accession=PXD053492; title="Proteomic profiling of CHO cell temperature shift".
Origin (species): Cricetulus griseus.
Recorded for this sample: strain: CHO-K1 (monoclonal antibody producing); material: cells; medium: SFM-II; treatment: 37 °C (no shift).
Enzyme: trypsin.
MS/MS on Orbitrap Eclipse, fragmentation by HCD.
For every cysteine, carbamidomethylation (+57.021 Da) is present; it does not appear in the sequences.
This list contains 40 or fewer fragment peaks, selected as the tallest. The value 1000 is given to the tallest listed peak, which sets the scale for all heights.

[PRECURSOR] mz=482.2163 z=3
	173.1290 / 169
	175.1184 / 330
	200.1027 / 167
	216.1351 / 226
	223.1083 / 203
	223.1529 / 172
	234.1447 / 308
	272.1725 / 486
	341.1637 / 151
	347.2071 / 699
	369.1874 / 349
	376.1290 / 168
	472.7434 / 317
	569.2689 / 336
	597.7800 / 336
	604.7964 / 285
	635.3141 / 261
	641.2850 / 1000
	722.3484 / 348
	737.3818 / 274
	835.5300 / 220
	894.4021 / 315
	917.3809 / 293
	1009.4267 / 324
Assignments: y2 234.1447; y5 635.3141; y6 722.3484; y8 894.4021; y9 1009.4267; y10^2+ 569.2689; y11^2+ 597.7800; y12^2+ 641.2850; y2-18 216.1351; a2 223.1083; internal-SCQ 376.1290
Rank 1: YSGKDGN(+0.98)SCQLSK [highly likely, 95%]
Modified residues: deamidation on N7; Theoretical neutral mass: 1443.6300 Da; Intensity explained: 49%; Bond coverage: 8 of 12; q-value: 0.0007